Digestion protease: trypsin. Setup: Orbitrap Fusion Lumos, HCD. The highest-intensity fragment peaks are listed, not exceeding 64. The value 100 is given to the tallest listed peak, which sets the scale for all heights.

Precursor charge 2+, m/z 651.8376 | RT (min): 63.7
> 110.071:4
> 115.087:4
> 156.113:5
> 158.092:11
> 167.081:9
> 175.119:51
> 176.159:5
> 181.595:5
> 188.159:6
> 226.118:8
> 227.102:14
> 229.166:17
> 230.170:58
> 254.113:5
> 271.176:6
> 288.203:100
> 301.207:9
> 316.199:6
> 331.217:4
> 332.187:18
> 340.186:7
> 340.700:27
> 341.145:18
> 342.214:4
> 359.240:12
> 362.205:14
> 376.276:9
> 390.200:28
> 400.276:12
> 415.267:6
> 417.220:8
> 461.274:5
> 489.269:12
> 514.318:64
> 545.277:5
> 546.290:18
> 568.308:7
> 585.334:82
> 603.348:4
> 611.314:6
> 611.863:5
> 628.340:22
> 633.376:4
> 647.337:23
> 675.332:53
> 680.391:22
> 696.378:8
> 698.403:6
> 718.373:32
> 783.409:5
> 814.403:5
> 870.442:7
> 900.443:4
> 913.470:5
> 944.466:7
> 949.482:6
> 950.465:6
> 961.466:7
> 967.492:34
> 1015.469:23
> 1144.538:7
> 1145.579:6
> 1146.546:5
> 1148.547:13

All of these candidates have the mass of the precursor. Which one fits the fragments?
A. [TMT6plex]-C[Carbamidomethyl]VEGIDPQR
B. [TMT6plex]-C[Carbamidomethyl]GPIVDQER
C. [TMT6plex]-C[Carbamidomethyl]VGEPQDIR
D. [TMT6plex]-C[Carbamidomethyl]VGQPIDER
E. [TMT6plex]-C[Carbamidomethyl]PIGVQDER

(C)
The counts of b and y ions that match are 7 for A, 3 for B, 11 for C, 6 for D and 3 for E.

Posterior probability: 99%
Assigned peaks: 175.119 = y1, 288.203 = y2, 628.340 = y5, 814.403 = y7, 913.470 = y8, 390.200 = b1, 489.269 = b2, 546.290 = b3, 675.332 = b4, 900.443 = b6, 1015.469 = b7, 158.092 = y1-NH3, 271.176 = y2-NH3, 611.314 = y5-NH3, 362.205 = a1, 461.274 = a2, 647.337 = a4, 341.145 = PQD internal, 230.170 = cleaved tag